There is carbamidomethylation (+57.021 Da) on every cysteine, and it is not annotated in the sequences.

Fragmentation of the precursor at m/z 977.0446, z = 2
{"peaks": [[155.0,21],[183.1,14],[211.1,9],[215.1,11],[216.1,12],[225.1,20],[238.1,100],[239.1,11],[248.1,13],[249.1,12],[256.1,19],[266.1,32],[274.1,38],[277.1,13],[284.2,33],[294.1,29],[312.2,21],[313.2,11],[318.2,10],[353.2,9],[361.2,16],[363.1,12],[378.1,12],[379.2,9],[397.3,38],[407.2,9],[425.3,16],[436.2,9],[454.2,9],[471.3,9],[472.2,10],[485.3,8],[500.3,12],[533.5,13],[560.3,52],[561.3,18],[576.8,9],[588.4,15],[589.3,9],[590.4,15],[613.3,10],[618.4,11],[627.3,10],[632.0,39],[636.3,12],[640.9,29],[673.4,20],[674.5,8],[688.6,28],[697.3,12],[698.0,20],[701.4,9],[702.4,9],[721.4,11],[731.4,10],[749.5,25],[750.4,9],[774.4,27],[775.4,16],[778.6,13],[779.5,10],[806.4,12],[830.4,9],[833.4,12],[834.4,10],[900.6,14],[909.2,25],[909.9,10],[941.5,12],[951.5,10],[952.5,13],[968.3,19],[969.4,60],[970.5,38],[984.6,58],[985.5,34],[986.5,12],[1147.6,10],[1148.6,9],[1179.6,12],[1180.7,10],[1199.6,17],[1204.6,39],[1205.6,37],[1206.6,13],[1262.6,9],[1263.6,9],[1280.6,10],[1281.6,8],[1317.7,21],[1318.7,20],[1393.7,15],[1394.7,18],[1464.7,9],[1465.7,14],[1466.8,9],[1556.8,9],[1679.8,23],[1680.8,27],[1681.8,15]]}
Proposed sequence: K(+8)HSQFIGYPITLYLEK(+8) - possible, 50%; else K(+8)HSQFLGYPITLYLEK(+8) - possible, 50%
Observed mass: 1952.075 Da
Ion assignments for the leading candidate:
155.0 → y1
284.2 → y2
397.3 → y3
560.3 → y4
673.4 → y5
774.4 → y6
984.6 → y8
1147.6 → y9
1204.6 → y10
1317.7 → y11
1464.7 → y12
1679.8 → y14
274.1 → b2
361.2 → b3
636.3 → b5
749.5 → b6
806.4 → b7
969.4 → b8
1179.6 → b10
1280.6 → b11
1393.7 → b12
1556.8 → b13
266.1 → y2-H2O
256.1 → b2-H2O
472.2 → b4-NH3
618.4 → b5-H2O
731.4 → b6-H2O
951.5 → b8-H2O
952.5 → b8-NH3
1262.6 → b11-H2O
1263.6 → b11-NH3
721.4 → a6
941.5 → a8
968.3 → p-H2O(2+)
561.3 → y4 M+1
674.5 → y5 M+1
750.4 → b6 M+1
775.4 → y6 M+1
970.5 → b8 M+1
985.5 → y8 M+1
1148.6 → y9 M+1
1180.7 → b10 M+1
1205.6 → y10 M+1
1281.6 → b11 M+1
1318.7 → y11 M+1
1680.8 → y14 M+1

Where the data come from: The origin of the sample is Homo sapiens. The instrument used was Orbitrap Fusion. Fragment masses are of low resolution, good to about 0.5 m/z.